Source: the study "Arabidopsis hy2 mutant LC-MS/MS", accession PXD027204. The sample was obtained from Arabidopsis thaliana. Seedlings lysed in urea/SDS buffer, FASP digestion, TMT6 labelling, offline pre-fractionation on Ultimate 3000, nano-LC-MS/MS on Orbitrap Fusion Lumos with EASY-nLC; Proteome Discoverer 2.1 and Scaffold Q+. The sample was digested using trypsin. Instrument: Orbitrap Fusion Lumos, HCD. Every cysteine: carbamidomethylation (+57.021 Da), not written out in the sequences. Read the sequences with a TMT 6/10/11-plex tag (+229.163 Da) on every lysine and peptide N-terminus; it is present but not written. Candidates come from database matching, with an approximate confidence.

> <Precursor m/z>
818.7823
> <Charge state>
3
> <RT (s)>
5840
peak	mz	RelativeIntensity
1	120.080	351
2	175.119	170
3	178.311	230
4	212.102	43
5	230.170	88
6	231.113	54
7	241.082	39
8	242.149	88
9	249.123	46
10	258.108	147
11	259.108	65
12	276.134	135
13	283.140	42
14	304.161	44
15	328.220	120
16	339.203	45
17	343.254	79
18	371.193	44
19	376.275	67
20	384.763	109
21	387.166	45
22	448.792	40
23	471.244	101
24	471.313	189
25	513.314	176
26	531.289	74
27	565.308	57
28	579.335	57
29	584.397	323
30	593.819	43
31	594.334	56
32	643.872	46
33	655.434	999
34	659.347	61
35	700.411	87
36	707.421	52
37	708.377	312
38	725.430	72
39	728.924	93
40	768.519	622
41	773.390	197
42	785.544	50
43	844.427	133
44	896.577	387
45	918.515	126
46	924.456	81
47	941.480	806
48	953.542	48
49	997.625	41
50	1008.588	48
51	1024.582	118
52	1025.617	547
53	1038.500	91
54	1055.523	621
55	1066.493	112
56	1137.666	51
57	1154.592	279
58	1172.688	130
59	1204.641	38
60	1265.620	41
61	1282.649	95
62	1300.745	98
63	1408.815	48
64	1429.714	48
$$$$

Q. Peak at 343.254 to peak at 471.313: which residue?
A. Spacing 128.059 -> glutamine (Q), residue mass 128.059.

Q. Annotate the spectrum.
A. b4 (655.43) | y8 (941.48) | b5 (768.52) | y9 (1055.52) | b7 (1025.62) | b6 (896.58) | imm F (120.08) | b3 (584.40) | y10 (1154.59) | y6 (773.39) | b2 (471.31) | y1 (175.12) | int QE (258.11) | int FQ (276.13) | y7 (844.43) | b8 (1172.69) | y8(2+) (471.24) | b9 (1300.75) | y11 (1282.65) | y9-NH3 (1038.50) | int QL (242.15) | cleaved tag (230.17) | y8-NH3 (924.46) | b1 (343.25) | y4 (531.29) | y5 (659.35) | b7-NH3 (1008.59) | y12 (1429.71) | int LQE (371.19) | y2 (304.16) | int NP (212.10) | int NPA (283.14) | y11-NH3 (1265.62) | a7 (997.63)

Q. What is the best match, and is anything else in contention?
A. LQLALQEFQVNPANQNLER [99%]

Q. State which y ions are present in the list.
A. y1, y2, y4, y5, y6, y7, y8, y9, y10, y11 and y12.

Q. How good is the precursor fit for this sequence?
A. Referenced to the computed m/z of 818.7816, the error is +0.9 ppm.

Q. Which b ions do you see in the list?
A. b1, b2, b3, b4, b5, b6, b7, b8 and b9.